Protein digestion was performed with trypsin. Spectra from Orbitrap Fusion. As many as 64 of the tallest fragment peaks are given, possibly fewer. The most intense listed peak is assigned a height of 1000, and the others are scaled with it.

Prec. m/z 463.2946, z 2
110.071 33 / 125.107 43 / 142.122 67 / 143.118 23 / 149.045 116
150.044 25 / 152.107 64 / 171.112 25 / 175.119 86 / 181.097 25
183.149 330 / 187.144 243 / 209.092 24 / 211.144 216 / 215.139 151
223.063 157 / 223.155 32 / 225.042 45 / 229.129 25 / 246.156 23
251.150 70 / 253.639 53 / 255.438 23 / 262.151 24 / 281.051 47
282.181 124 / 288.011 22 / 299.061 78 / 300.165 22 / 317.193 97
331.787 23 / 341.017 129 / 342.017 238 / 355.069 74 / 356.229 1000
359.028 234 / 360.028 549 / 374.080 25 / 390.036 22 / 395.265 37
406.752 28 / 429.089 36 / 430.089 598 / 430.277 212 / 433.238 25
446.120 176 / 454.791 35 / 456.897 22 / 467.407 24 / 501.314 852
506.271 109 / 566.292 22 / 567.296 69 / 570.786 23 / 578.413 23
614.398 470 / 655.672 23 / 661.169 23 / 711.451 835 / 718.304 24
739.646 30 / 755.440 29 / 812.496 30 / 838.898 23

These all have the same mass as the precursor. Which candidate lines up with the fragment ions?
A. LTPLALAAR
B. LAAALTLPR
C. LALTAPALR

LTPLALAAR, labeled A.

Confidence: very high
Labelled peaks: y1 = 175.119 | PL-CO internal = 183.149 | a2 = 187.144 | PL internal = 211.144 | b2 = 215.139 | y2-NH3 = 229.129 | y2 = 246.156 | PLA internal = 282.181 | y3-NH3 = 300.165 | y3 = 317.193 | y7²⁺ = 356.229 | PLAL internal = 395.265 | y8²⁺ = 406.752 | y4 = 430.277 | y5 = 501.314 | y6 = 614.398 | y7 = 711.451 | y8 = 812.496